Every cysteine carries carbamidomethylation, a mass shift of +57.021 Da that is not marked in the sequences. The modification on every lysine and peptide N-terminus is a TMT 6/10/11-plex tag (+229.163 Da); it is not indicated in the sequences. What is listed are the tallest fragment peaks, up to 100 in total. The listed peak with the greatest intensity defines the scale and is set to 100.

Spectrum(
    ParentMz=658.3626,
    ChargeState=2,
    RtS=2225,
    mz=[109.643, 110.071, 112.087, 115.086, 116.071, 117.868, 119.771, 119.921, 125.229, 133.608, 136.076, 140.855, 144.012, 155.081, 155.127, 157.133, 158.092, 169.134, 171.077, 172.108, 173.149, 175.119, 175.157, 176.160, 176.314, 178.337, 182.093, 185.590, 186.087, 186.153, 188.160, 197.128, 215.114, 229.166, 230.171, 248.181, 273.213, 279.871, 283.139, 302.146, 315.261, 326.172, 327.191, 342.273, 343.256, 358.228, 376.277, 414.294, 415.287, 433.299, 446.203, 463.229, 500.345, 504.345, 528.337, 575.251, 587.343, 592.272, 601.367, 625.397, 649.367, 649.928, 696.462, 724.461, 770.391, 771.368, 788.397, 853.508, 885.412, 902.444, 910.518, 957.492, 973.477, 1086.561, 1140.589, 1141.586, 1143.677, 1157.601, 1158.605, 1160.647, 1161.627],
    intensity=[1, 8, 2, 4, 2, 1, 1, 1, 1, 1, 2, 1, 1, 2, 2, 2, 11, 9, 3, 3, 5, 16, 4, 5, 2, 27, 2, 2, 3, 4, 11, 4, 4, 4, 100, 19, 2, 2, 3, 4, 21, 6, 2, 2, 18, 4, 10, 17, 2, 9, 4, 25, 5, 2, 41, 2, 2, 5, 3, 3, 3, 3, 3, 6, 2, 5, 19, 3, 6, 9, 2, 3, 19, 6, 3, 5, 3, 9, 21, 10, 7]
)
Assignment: IANPVEGSSGR
Reliability: very high
Formula: C52[13C]4H95N16[15N]O19
Precursor mass error: +0.9 ppm
Matched intensity: 61%
Protein's organism: Homo sapiens
Stretches of unproven order: S8-G10
Fragment ions:
112.087: immonium R-NH3
158.092: y_1-NH3
169.134: internal PV-CO
175.119: y_1
186.087: internal AN
197.128: internal PV
215.114: y_2-NH3
230.171: cleaved tag
302.146: y_3-NH3
315.261: a_1
326.172: internal PVE
343.256: b_1
414.294: b_2
446.203: y_5-NH3
463.229: y_5
500.345: a_3
528.337: b_3
575.251: y_6-NH3
592.272: y_6
625.397: b_4
649.367: prec-H2O++
696.462: a_5
724.461: b_5
770.391: y_8-H2O
771.368: y_8-NH3
788.397: y_8
853.508: b_6
885.412: y_9-NH3
902.444: y_9
910.518: b_7
973.477: y_10

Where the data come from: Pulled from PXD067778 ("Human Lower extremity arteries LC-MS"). The sample under study is from Homo sapiens. Sample conditions: material: lower extremity artery. The protease used was trypsin. How were the spectra acquired? On TripleTOF 5600, using HCD.